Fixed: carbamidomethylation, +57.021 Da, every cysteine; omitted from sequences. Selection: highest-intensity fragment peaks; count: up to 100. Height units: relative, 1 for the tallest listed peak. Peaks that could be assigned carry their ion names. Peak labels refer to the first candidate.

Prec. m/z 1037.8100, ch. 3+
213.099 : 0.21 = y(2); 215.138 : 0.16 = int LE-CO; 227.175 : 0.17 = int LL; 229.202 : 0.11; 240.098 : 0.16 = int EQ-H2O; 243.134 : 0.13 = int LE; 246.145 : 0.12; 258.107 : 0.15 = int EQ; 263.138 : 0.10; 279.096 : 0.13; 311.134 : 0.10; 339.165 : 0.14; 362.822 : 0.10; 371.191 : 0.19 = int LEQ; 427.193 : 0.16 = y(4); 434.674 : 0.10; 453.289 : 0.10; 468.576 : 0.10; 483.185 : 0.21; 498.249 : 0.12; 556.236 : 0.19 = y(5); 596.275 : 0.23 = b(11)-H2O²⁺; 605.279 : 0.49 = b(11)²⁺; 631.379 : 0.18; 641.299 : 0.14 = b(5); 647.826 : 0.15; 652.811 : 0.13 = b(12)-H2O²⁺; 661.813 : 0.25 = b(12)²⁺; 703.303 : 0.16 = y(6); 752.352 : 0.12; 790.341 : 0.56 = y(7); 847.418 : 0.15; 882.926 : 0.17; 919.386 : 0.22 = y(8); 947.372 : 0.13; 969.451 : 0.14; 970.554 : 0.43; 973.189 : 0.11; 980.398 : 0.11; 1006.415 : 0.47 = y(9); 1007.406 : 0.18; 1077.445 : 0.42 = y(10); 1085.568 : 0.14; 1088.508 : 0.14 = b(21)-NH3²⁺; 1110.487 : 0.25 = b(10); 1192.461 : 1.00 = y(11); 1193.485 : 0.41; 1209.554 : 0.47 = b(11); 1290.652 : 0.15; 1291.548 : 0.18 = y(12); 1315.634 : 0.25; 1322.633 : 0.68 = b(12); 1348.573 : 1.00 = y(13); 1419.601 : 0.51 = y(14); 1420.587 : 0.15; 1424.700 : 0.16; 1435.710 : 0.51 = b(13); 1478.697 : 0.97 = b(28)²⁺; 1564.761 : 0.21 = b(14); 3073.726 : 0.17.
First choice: FLNEHPGGEEVLLEQAGVDASESFEDVGH
Estimated confidence: almost certain, 99%
Other candidates: n/a
Calculated mass: 3110.4105 Da
Bonds covered: 19 of 28
Source protein: Cytochrome b5 type B (CYB5B, O43169)
Residues: 55-83
Measured neutral mass: 3110.408 Da

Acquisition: Source species: Homo sapiens. Recorded for this sample: material: cultured cells; medium: RPMI 1640 with 10% fetal calf serum. Method used for fragmentation: HCD.